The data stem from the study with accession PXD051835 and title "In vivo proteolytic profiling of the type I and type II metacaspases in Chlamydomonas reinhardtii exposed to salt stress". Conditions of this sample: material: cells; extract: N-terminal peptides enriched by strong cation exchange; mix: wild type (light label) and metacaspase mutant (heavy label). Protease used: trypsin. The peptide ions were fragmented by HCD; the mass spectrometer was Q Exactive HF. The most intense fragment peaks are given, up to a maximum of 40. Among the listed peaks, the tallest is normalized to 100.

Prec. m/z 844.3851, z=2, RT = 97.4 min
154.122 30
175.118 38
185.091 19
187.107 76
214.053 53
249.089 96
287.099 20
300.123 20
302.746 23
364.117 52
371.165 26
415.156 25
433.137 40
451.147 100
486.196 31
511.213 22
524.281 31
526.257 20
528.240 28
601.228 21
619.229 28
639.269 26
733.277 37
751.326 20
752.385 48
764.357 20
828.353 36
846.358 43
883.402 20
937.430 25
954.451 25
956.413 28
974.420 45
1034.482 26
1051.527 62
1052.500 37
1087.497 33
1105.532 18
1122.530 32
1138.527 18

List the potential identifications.
TM[Oxidation]DSPAGGLQLDGNQAP
Est. probability: 0.99

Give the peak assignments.
187.107 [y2 +AP], 249.089 [b2 +TM[Oxidation]], 364.117 [b3 +D], 451.147 [b4 +S], 619.229 [b6 +PA], 733.277 [b8 +GG], 846.358 [b9 +L], 974.420 [b10 +Q], 1087.497 [b11 +L], 1052.500 [y11-17], 185.091 [b2-64], 433.137 [b4-18], 601.228 [b6-18], 828.353 [b9-18], 956.413 [b10-18], 1138.527 [b12-64], 287.099 [internal DGN], 371.165 [internal GNQA], 415.156 [internal DGNQ], 524.281 [internal PAGGLQ]

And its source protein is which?
shikimate kinase (CHLRE_10g436350v5, A0A2K3DA77), residues 316 to 332.

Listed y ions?
y2.

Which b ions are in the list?
b2, b3, b4, b6, b8, b9, b10 and b11.